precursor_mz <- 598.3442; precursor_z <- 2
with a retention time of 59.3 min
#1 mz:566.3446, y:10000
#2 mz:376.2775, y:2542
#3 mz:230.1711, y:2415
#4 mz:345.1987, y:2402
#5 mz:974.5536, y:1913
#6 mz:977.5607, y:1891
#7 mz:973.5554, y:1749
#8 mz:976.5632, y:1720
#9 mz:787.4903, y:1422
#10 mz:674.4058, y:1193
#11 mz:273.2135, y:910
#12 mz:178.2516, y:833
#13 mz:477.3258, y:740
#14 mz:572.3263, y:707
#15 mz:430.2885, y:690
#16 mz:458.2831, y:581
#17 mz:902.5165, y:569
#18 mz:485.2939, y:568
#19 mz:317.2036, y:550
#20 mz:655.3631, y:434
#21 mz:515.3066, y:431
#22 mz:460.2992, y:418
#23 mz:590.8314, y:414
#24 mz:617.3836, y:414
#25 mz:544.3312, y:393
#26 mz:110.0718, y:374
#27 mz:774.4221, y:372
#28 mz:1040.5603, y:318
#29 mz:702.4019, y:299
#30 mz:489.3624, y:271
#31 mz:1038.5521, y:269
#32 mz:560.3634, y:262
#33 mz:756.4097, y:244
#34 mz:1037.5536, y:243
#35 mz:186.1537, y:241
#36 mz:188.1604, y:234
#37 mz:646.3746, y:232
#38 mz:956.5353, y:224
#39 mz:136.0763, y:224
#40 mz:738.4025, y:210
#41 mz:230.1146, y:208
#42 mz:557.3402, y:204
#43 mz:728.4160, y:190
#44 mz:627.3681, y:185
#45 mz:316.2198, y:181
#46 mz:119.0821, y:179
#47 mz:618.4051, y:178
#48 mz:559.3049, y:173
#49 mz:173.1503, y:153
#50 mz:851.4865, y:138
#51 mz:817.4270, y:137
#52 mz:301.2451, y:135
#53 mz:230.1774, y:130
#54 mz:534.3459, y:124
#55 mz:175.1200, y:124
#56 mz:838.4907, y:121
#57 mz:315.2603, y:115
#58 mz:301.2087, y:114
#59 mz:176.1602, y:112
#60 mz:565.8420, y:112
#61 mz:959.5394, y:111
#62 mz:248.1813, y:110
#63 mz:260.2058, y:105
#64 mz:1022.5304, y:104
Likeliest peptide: (tmt)-DLGGM(ox)TK(tmt) 0.99
Error: +4.5 ppm; Share of listed intensity explained: 60%; Bond coverage: 6 of 6; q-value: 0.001; From protein: VanW family protein (Dhaf_3060, B8G022); Location: 47-53; Stretches of unproven order: none
Peak annotations:
#1 mz:566.3446, y:10000, ion:precursor-CH4SO 2+
#2 mz:376.2775, y:2542, ion:y1
#3 mz:230.1711, y:2415, ion:tag ion
#4 mz:345.1987, y:2402, ion:b1
#5 mz:974.5536, y:1913, ion:?
#6 mz:977.5607, y:1891, ion:?
#7 mz:973.5554, y:1749, ion:?
#8 mz:976.5632, y:1720, ion:?
#9 mz:787.4903, y:1422, ion:y6-CH4SO
#10 mz:674.4058, y:1193, ion:y5-CH4SO
#11 mz:273.2135, y:910, ion:?
#12 mz:178.2516, y:833, ion:?
#13 mz:477.3258, y:740, ion:y2
#14 mz:572.3263, y:707, ion:b4
#15 mz:430.2885, y:690, ion:a2
#16 mz:458.2831, y:581, ion:b2
#17 mz:902.5165, y:569, ion:?
#18 mz:485.2939, y:568, ion:?
#19 mz:317.2036, y:550, ion:a1
#20 mz:655.3631, y:434, ion:b5-CH4SO
#21 mz:515.3066, y:431, ion:b3
#22 mz:460.2992, y:418, ion:y2-NH3
#23 mz:590.8314, y:414, ion:?
#24 mz:617.3836, y:414, ion:y4-CH4SO
#25 mz:544.3312, y:393, ion:a4
#26 mz:110.0718, y:374, ion:?
#27 mz:774.4221, y:372, ion:?
#28 mz:1040.5603, y:318, ion:?
#29 mz:702.4019, y:299, ion:?
#30 mz:489.3624, y:271, ion:?
#31 mz:1038.5521, y:269, ion:?
#32 mz:560.3634, y:262, ion:y3-CH4SO
#33 mz:756.4097, y:244, ion:b6-CH4SO
#34 mz:1037.5536, y:243, ion:?
#35 mz:186.1537, y:241, ion:?
#36 mz:188.1604, y:234, ion:?
#37 mz:646.3746, y:232, ion:?
#38 mz:956.5353, y:224, ion:?
#39 mz:136.0763, y:224, ion:?
#40 mz:738.4025, y:210, ion:y5
#41 mz:230.1146, y:208, ion:?
#42 mz:557.3402, y:204, ion:?
#43 mz:728.4160, y:190, ion:?
#44 mz:627.3681, y:185, ion:?
#45 mz:316.2198, y:181, ion:?
#46 mz:119.0821, y:179, ion:?
#47 mz:618.4051, y:178, ion:?
#48 mz:559.3049, y:173, ion:?
#49 mz:173.1503, y:153, ion:?
#50 mz:851.4865, y:138, ion:y6
#51 mz:817.4270, y:137, ion:?
#52 mz:301.2451, y:135, ion:?
#53 mz:230.1774, y:130, ion:?
#54 mz:534.3459, y:124, ion:?
#55 mz:175.1200, y:124, ion:?
#56 mz:838.4907, y:121, ion:?
#57 mz:315.2603, y:115, ion:?
#58 mz:301.2087, y:114, ion:?
#59 mz:176.1602, y:112, ion:?
#60 mz:565.8420, y:112, ion:?
#61 mz:959.5394, y:111, ion:?
#62 mz:248.1813, y:110, ion:?
#63 mz:260.2058, y:105, ion:?
#64 mz:1022.5304, y:104, ion:?

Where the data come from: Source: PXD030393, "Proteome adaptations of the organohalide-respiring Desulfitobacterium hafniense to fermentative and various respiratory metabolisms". The sample comes from Desulfitobacterium hafniense DCB-2. Sample details: strain: DCB-2; material: cells; extract: OFF-Gel peptide fraction; fraction: 05. Peptides were generated by digestion with trypsin. Spectra were acquired by HCD fragmentation; the instrument was Orbitrap Fusion Lumos.